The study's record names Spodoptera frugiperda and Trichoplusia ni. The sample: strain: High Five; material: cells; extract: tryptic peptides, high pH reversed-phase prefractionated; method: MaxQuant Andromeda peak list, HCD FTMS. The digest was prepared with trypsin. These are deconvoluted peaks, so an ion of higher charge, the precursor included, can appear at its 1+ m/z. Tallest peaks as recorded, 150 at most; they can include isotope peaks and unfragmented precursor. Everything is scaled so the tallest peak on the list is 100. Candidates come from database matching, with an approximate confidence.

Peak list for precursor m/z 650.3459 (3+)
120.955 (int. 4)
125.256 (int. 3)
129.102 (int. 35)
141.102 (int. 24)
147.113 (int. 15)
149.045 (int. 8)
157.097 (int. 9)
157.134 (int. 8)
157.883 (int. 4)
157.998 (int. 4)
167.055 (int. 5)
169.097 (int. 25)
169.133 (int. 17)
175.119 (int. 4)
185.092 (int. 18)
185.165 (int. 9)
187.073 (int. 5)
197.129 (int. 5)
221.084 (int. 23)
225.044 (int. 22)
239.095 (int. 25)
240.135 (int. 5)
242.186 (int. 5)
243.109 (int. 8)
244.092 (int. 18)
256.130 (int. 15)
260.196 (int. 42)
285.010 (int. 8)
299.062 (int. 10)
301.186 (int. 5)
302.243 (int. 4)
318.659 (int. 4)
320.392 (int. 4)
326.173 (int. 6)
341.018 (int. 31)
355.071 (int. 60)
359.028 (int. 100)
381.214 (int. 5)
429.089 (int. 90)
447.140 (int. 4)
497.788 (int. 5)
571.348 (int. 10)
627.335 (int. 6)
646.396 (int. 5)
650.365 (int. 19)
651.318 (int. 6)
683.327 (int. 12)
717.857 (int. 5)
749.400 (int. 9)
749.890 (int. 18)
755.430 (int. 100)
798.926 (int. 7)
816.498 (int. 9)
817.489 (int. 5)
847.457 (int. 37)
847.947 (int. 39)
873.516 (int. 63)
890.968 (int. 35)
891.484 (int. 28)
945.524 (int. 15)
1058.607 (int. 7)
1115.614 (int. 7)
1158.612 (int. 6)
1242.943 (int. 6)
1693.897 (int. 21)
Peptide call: APSPVELEDQKPSPVDLK
Chance of being right: 0.90
Modified residues: none; Explained intensity: 35%; Bond coverage: 8 of 17; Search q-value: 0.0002; Protein: Microtubule-associated protein futsch-like (LOC113493773, A0A7E5VH64); Organism: Trichoplusia ni; Stretches of unproven order: A1-P2, E6-K11, P12-S13, P14-D16
Marked peaks: {"129.102": "y1-H2O", "141.102": "a2", "147.113": "y1", "169.097": "b2", "242.186": "y2-H2O", "256.130": "b3", "260.196": "y2", "326.173": "int(PVE)", "381.214": "int(PSPV)", "497.788": "y9-NH3^2+", "571.348": "y5", "683.327": "int(PVELED)", "749.400": "y13^2+", "755.430": "y7", "798.926": "y14^2+", "847.457": "y15^2+", "890.968": "y16^2+", "1693.897": "y15"}